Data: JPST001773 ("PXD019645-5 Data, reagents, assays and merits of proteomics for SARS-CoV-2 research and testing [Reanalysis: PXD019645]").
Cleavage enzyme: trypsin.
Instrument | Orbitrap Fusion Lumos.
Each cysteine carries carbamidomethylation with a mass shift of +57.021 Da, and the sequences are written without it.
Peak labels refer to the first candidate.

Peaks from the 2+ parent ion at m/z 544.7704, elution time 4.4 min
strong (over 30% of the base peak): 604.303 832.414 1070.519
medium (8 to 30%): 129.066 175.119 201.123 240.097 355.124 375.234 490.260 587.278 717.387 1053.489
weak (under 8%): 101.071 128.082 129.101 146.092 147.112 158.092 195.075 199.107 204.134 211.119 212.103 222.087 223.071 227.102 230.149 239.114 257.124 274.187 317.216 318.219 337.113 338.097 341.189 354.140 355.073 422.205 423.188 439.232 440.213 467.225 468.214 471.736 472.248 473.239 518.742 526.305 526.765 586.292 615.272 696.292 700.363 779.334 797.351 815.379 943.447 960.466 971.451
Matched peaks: y1 +R at 175.12, y2 +V at 274.19, y3 +T at 375.23, y4 +D at 490.26, y5 +N at 604.30, y6 +I at 717.39, y7 +D at 832.41, y8 +Q at 960.47, b2 +QQ at 257.12, y1-NH3 at 158.09, y4-H2O at 472.25, y4-NH3 at 473.24, y5-H2O at 586.29, y5-NH3 at 587.28, y6-NH3 at 700.36, y7-NH3 at 815.38, y8-NH3 at 943.45, y8-H2O(2+) at 471.74, b2-H2O at 239.11, b2-NH3 at 240.10, b3-H2O at 354.14, b3-NH3 at 355.12, b4-H2O at 467.23, b6-H2O at 696.29, a1 at 101.07, TV internal at 201.12
Likeliest peptide: QQDINDTVR
Posterior probability: 99%
Elemental formula: C43H73N15O18
Theoretical neutral mass: 1087.5258 Da
Precursor mass error: +0.4 ppm
Explained intensity: 59%
Bond coverage: 8 of 8
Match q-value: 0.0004
Observed mass: 1087.526 Da